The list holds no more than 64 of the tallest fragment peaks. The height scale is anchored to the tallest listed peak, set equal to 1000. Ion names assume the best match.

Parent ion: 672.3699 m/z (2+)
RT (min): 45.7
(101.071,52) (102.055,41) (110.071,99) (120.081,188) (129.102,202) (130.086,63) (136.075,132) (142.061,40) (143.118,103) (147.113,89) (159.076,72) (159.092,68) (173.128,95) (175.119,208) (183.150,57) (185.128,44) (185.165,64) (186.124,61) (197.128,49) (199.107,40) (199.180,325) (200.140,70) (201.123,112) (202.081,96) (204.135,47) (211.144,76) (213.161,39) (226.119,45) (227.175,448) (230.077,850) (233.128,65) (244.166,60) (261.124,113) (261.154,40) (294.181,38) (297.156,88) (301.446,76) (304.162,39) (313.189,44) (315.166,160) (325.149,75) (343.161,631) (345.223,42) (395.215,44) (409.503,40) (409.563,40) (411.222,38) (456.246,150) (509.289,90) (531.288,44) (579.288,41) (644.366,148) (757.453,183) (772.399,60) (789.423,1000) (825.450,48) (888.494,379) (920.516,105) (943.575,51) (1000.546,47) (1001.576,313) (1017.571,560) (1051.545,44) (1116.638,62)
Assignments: {"y1+": 175.119, "y2+": 304.162, "y4+": 579.288, "y6+": 789.423, "y6++": 395.215, "y7+": 888.494, "y8+": 1001.576, "b2+": 230.077, "b3+": 343.161, "b4+": 456.246, "y6-NH3+": 772.399, "b3-H2O+": 325.149, "a2+": 202.081, "a3+": 315.166, "internal-PI-CO": 183.150, "internal-IV-CO": 185.165, "internal-VP": 197.128, "internal-LI-CO": 199.180, "internal-PI": 211.144, "internal-IV": 213.161, "internal-LI": 227.175, "imm(Q)": 101.071, "imm(E)": 102.055, "imm(F)": 120.081}
Best hit: D(cam)GLIVPIFQER (tentative) / (cam)-DGLIVPIFQER (doubtful)

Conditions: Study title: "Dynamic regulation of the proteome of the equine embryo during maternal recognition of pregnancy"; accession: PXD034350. The sample comes from Equus caballus. Sample details: material: embryo (conceptus). The proteins underwent trypsin digestion. Spectra were recorded on Q Exactive HF using HCD fragmentation.